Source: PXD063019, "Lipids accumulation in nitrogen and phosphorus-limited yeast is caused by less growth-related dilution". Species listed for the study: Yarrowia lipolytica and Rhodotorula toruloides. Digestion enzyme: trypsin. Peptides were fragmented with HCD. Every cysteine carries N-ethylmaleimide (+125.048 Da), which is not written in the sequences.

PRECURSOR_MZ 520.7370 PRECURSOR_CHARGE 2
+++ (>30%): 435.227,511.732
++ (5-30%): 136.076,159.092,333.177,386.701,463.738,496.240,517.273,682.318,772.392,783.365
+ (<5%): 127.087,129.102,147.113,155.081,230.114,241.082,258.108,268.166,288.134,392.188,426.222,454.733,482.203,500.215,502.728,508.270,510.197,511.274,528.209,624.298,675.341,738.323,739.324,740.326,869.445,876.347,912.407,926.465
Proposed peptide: QETWYGEK (99%)
Modified residues: none; Matched intensity: 35%; Bonds covered: 6 of 7; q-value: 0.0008; Order not shown by the fragments: G6-E7
Ions assigned: p-H2O++ at 511.73 | y4 at 496.24 | y6 at 783.37 | y3 at 333.18 | Imm-Y at 136.08 | y5 at 682.32 | Imm-W at 159.09 | y1 at 147.11 | y6++ at 392.19 | b7-H2O at 876.35 | b2-NH3 at 241.08 | y7 at 912.41 | y1-H2O at 129.10 | b4-NH3 at 528.21 | b2 at 258.11 | a2 at 230.11
Likely co-fragmented peptide: LGPPGTPGTSR, 2+, precursor 520.28. Ions: b3 at 268.17 | y5 at 517.27 | y7 at 675.34 | y8 at 772.39 | y9 at 869.45 | y10 at 926.47